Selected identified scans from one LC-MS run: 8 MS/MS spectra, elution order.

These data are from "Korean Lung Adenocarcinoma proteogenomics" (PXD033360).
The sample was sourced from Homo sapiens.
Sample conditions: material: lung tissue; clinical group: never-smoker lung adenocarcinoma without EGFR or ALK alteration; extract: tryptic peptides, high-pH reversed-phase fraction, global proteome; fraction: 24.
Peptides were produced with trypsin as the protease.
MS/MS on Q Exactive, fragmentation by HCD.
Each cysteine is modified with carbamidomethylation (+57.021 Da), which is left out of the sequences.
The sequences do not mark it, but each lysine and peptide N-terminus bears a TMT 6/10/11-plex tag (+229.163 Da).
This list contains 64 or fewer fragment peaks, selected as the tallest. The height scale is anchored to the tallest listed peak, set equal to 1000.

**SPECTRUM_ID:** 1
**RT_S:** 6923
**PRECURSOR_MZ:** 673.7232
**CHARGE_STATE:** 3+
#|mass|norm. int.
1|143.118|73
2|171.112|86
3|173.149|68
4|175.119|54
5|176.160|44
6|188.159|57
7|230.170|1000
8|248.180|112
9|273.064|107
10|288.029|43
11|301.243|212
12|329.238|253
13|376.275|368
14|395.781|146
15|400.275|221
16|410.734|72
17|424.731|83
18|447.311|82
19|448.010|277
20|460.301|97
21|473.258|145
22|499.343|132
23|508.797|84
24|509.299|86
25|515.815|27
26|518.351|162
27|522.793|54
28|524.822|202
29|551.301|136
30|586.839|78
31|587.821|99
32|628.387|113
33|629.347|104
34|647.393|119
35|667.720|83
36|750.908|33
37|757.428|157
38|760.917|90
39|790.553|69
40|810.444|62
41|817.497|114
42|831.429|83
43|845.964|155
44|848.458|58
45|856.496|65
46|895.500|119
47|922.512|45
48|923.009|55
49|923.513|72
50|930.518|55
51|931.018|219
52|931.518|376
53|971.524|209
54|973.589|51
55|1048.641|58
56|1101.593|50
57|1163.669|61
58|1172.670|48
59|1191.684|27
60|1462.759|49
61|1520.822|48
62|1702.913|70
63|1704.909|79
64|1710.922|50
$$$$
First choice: YRGNQPVGVGLEAAK as its M+2 isotope (almost certain)
Calculated mass: 2016.1522 Da
Peak annotations: 230.170 -> intact tag | 376.275 -> y(1) | 518.351 -> y(3) | 473.258 -> b(6)^2 | 551.301 -> b(8)^2 | 647.393 -> y(4) | 817.497 -> y(6) | 629.347 -> b(10)^2 | 424.731 -> b(5)^2 | 831.429 -> b(5)-NH3 | 447.311 -> y(2) | 848.458 -> b(5) | 522.793 -> b(7)^2 | 973.589 -> y(8) | 1101.593 -> b(8)

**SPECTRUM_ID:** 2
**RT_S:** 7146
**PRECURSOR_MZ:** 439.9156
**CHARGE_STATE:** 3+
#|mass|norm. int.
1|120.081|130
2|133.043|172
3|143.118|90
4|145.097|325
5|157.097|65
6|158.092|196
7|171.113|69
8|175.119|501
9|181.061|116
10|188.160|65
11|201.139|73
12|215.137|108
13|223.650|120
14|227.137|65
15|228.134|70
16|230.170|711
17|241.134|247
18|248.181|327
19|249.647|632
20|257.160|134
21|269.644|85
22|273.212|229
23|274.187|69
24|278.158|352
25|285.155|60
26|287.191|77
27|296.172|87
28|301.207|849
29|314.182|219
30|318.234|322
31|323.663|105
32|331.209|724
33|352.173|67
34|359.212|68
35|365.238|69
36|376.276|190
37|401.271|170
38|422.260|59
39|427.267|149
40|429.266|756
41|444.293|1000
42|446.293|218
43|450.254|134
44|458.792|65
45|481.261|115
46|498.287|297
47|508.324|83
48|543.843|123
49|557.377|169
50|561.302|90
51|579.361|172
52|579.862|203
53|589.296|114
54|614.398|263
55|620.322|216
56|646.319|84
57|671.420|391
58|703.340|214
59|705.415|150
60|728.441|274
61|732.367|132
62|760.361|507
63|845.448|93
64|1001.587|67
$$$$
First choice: AQCGGGLLGVR as its M+1 isotope (almost certain)
Calculated mass: 1315.7233 Da
Peak annotations: 444.293 -> y(4) | 301.207 -> b(1) | 429.266 -> b(2) | 331.209 -> y(3) | 230.170 -> intact tag | 760.361 -> b(6) | 175.119 -> y(1) | 671.420 -> y(7) | 728.441 -> y(8) | 614.398 -> y(6) | 273.212 -> a(1) | 314.182 -> y(3)-NH3 | 703.340 -> b(5) | 158.092 -> y(1)-NH3 | 133.043 -> immonium C(cam) | 401.271 -> a(2) | 557.377 -> y(5) | 427.267 -> y(4)-NH3 | 257.160 -> y(2)-NH3 | 732.367 -> a(6) | 589.296 -> b(3) | 143.118 -> internal GL-CO | 561.302 -> a(3) | 646.319 -> b(4) | 228.134 -> internal GGL | 274.187 -> y(2) | 171.113 -> internal GL | 157.097 -> internal GV | 285.155 -> internal GGGL

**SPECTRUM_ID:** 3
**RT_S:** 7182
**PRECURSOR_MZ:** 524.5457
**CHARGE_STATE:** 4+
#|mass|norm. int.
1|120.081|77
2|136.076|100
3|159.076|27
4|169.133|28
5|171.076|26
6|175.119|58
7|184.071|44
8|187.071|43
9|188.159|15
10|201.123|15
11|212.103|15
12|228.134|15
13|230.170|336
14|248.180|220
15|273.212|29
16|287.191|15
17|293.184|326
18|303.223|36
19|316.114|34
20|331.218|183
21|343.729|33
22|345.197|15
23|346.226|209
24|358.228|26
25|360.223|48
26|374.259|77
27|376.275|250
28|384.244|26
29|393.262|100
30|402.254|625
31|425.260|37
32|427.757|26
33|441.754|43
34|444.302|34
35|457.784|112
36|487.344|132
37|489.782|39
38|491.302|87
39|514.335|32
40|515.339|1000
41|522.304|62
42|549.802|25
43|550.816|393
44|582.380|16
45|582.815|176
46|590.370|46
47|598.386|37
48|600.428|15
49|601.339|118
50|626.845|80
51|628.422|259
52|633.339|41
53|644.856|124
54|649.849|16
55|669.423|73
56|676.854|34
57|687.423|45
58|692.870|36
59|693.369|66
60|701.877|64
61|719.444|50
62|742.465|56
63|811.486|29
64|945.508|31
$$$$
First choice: TALINSTGEEVAM(+15.99)RK as its M+1 isotope (almost certain)
Calculated mass: 2093.1556 Da
Peak annotations: 515.339 -> b(3) | 402.254 -> b(2) | 550.816 -> y(8)-CH4SO^2 | 230.170 -> intact tag | 628.422 -> b(4) | 376.275 -> y(1) | 331.218 -> b(1) | 582.815 -> y(8)^2 | 487.344 -> a(3) | 644.856 -> y(10)-CH4SO^2 | 601.339 -> y(9)-CH4SO^2 | 457.784 -> y(6)-CH4SO^2 | 393.262 -> y(5)-CH4SO^2 | 374.259 -> a(2) | 742.465 -> b(5) | 187.071 -> internal GE | 633.339 -> y(9)^2 | 489.782 -> y(6)^2 | 425.260 -> y(5)^2 | 303.223 -> a(1) | 316.114 -> internal GEE | 676.854 -> y(10)^2 | 811.486 -> b(6)-H2O | 159.076 -> internal TG | 384.244 -> b(2)-H2O | 228.134 -> internal IN | 600.428 -> a(4)

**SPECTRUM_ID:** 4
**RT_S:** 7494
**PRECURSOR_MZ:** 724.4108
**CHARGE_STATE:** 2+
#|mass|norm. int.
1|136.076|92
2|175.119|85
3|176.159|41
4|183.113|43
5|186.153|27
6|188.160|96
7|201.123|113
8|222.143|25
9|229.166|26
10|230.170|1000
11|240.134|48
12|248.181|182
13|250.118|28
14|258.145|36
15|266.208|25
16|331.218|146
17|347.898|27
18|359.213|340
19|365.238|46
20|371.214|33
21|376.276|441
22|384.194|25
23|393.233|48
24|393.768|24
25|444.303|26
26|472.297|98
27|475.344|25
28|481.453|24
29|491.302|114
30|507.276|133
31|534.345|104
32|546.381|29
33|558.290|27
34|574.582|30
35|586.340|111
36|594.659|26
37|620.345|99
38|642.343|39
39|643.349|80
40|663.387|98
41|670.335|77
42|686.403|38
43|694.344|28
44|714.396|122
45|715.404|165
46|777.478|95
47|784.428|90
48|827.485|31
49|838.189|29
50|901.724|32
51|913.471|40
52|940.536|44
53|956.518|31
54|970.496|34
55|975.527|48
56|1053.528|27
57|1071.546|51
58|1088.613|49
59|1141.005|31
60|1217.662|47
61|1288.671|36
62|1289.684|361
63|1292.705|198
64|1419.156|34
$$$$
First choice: ELNQLEDK as its M+1 isotope (highly likely)
Calculated mass: 1445.8132 Da
Peak annotations: 230.170 -> intact tag | 376.276 -> y(1) | 359.213 -> b(1) | 715.404 -> p-NH3^2 | 331.218 -> a(1) | 714.396 -> b(4) | 491.302 -> y(2) | 586.340 -> b(3) | 620.345 -> y(3) | 472.297 -> b(2) | 1071.546 -> b(7) | 1088.613 -> y(7) | 975.527 -> y(6) | 686.403 -> a(4) | 956.518 -> b(6) | 827.485 -> b(5) | 1053.528 -> b(7)-H2O | 444.303 -> a(2)

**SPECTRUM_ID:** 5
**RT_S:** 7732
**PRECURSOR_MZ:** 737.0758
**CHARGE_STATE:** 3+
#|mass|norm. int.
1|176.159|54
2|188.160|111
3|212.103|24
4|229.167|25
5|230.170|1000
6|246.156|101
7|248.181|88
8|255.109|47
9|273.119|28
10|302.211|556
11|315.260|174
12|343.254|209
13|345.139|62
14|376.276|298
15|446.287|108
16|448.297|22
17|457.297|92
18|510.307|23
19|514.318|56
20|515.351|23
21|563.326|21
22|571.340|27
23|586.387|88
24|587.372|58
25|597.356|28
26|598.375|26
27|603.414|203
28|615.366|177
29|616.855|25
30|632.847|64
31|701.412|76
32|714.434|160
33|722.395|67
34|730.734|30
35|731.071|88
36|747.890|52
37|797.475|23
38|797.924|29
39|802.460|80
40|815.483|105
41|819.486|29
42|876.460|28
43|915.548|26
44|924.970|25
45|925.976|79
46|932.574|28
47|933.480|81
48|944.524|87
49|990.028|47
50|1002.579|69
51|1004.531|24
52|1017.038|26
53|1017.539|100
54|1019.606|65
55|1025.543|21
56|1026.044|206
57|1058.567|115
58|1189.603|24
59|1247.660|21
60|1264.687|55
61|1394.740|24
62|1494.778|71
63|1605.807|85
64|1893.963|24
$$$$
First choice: INGTVTENMSLTDARK as its M+1 isotope (almost certain)
Calculated mass: 2207.1986 Da
Peak annotations: 230.170 -> intact tag | 302.211 -> y(3)^2 | 376.276 -> y(1) | 343.254 -> b(1) | 603.414 -> y(3) | 615.366 -> b(4) | 315.260 -> a(1) | 714.434 -> b(5) | 1058.567 -> b(8) | 815.483 -> b(6) | 457.297 -> b(2) | 731.071 -> p-NH3^3 | 586.387 -> y(3)-NH3 | 944.524 -> b(7) | 1605.807 -> b(13) | 933.480 -> y(15)^2 | 802.460 -> y(5)-NH3 | 701.412 -> y(4)-NH3 | 1494.778 -> y(11) | 1002.579 -> y(7)-NH3 | 1019.606 -> y(7) | 632.847 -> y(9)^2 | 345.139 -> internal TEN | 587.372 -> a(4) | 514.318 -> b(3) | 1264.687 -> y(9) | 747.890 -> y(11)^2 | 255.109 -> internal NGT-H2O | 730.734 -> p-H2O^3 | 819.486 -> y(5) | 932.574 -> y(6) | 876.460 -> y(14)^2 | 273.119 -> internal NGT | 597.356 -> b(4)-H2O | 915.548 -> y(6)-NH3 | 924.970 -> y(15)-NH3^2 | 1189.603 -> b(9) | 797.475 -> b(6)-H2O | 515.351 -> y(2)-NH3 | 510.307 -> y(7)^2 | 1247.660 -> y(9)-NH3

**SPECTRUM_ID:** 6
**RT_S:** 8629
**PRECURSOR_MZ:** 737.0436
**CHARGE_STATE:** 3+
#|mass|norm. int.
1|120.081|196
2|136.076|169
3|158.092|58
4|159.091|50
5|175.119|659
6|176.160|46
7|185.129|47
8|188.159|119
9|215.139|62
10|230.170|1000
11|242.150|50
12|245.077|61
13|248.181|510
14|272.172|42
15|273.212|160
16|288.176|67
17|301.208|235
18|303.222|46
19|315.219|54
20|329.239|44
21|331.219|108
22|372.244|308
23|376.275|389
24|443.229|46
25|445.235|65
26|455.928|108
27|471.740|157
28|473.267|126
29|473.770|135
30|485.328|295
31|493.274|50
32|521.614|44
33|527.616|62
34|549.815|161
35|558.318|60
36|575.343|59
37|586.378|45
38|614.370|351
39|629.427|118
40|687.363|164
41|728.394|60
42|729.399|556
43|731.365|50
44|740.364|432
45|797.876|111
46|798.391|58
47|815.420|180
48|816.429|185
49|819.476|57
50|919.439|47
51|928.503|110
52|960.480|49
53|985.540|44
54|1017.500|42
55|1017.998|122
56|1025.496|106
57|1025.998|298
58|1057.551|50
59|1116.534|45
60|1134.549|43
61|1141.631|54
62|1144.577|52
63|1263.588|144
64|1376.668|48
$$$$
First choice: AALEDSSGSSELQEIMRR as its M+1 isotope (almost certain)
Calculated mass: 2207.1055 Da
Peak annotations: 230.170 -> intact tag | 175.119 -> y(1) | 729.399 -> b(5) | 740.364 -> y(13)^2 | 614.370 -> b(4) | 372.244 -> b(2) | 485.328 -> b(3) | 301.208 -> b(1) | 816.429 -> b(6) | 815.420 -> y(6)-NH3 | 687.363 -> y(5)-NH3 | 273.212 -> a(1) | 1263.588 -> b(11) | 473.770 -> y(7)^2+i | 473.267 -> y(7)^2 | 1017.998 -> b(17)^2+i | 797.876 -> y(14)^2 | 928.503 -> y(7)-NH3 | 331.219 -> y(2) | 288.176 -> y(4)^2 | 445.235 -> y(3)-NH3 | 245.077 -> internal ED | 558.318 -> y(4)-NH3 | 575.343 -> y(4) | 158.092 -> y(1)-NH3 | 1144.577 -> y(9)-NH3 | 731.365 -> y(13)-H2O^2 | 242.150 -> internal LQ | 1057.551 -> y(8)-NH3 | 960.480 -> b(8) | 1376.668 -> b(12) | 185.129 -> internal AL | 586.378 -> a(4) | 1116.534 -> b(10)-H2O | 1134.549 -> b(10) | 1017.500 -> b(17)^2

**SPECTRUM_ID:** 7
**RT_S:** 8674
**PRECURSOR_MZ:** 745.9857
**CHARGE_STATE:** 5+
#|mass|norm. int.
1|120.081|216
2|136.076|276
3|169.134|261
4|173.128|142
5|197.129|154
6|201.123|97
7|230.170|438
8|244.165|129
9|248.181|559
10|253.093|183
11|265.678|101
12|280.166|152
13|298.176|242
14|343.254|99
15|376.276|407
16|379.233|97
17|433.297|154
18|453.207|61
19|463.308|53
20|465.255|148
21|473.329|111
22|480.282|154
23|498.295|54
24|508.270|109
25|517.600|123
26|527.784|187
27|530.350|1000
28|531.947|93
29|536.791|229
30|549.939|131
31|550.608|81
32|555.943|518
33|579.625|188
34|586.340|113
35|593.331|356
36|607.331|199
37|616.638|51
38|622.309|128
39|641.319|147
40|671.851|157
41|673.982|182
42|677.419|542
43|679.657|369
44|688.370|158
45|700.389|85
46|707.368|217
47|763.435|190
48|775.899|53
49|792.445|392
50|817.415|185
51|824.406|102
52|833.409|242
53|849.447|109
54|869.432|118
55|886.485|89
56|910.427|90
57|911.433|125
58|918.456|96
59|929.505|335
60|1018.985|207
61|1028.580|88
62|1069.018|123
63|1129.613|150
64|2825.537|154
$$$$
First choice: LESEETM(+15.99)VLEAHDAQGDVPVTVTVHDFPGK as its M+1 isotope (highly likely)
Calculated mass: 3723.8708 Da
Peak annotations: 530.350 -> y(3) | 677.419 -> y(4) | 230.170 -> intact tag | 376.276 -> y(1) | 792.445 -> y(5) | 929.505 -> y(6) | 298.176 -> internal PVT | 120.081 -> immonium F | 763.435 -> y(12)^2 | 817.415 -> b(5) | 688.370 -> b(4) | 433.297 -> y(2) | 280.166 -> internal PVT-H2O | 1129.613 -> y(8) | 465.255 -> y(6)^2 | 265.678 -> y(3)^2 | 343.254 -> b(1) | 918.456 -> b(6) | 1028.580 -> y(7) | 453.207 -> internal TVHD | 498.295 -> internal PVTVT

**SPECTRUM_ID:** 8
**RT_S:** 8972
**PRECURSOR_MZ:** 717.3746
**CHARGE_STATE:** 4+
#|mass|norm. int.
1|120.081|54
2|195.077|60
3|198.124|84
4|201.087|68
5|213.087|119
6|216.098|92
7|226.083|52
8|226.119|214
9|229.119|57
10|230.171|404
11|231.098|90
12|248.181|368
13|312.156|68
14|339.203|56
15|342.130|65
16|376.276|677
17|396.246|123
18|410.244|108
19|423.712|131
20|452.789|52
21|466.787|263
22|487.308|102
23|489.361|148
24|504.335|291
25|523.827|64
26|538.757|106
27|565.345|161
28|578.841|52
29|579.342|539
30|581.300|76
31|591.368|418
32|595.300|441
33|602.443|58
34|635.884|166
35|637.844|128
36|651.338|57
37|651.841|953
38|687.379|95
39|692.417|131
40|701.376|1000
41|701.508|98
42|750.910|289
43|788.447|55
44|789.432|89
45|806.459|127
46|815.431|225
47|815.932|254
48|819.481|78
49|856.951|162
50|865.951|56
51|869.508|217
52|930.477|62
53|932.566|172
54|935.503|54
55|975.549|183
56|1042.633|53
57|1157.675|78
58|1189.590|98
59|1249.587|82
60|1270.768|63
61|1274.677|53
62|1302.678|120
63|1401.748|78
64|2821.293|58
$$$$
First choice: ESREDETLLVVETEAENTSQK as its M+1 isotope (almost certain)
Calculated mass: 2864.4657 Da
Peak annotations: 701.376 -> b(10)^2 | 651.841 -> b(9)^2 | 376.276 -> y(1) | 595.300 -> b(8)^2 | 591.368 -> y(3) | 230.171 -> intact tag | 504.335 -> y(2) | 750.910 -> b(11)^2 | 815.932 -> b(12)^2+i | 815.431 -> b(12)^2 | 856.951 -> b(13)-H2O^2 | 692.417 -> y(4) | 423.712 -> b(5)^2 | 806.459 -> y(5) | 1302.678 -> b(9) | 213.087 -> internal ET-H2O | 538.757 -> b(7)^2 | 487.308 -> y(2)-NH3 | 1189.590 -> b(8) | 216.098 -> internal NT | 231.098 -> internal ET | 789.432 -> y(5)-NH3 | 1401.748 -> b(10) | 201.087 -> internal EA | 930.477 -> b(14)^2 | 229.119 -> internal VE | 865.951 -> b(13)^2 | 788.447 -> y(5)-H2O | 935.503 -> y(6) | 1274.677 -> a(9)